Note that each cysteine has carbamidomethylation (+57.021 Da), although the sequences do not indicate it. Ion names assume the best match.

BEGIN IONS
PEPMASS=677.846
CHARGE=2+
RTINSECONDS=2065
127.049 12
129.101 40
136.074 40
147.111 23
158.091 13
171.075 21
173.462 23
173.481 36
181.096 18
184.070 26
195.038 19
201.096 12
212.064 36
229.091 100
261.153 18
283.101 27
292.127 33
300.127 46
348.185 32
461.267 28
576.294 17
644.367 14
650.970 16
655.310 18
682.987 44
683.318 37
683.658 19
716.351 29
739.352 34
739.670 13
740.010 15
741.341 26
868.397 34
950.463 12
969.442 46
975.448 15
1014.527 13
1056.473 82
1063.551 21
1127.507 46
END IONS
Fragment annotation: 147.111 [y1 +K], 950.463 [y9], 1063.551 [y10 +L], 292.127 [b2 +YQ], 129.101 [y1-H2O], 136.074 [Y immonium]
Match: YQLDKDSSISAK
Probability: 90%
Monoisotopic mass: 1353.6776 Da
Intensity explained: 15%
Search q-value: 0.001
Neutral mass: 1353.677 Da

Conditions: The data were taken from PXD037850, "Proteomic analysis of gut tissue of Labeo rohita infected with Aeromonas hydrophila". Organism: Labeo rohita. Experimental condition: material: intestine tissue; treatment: vehicle (PBS injection); time: 48 hours post infection. The peptides come from proteins digested with trypsin. Data were collected with HCD fragmentation on Orbitrap Fusion.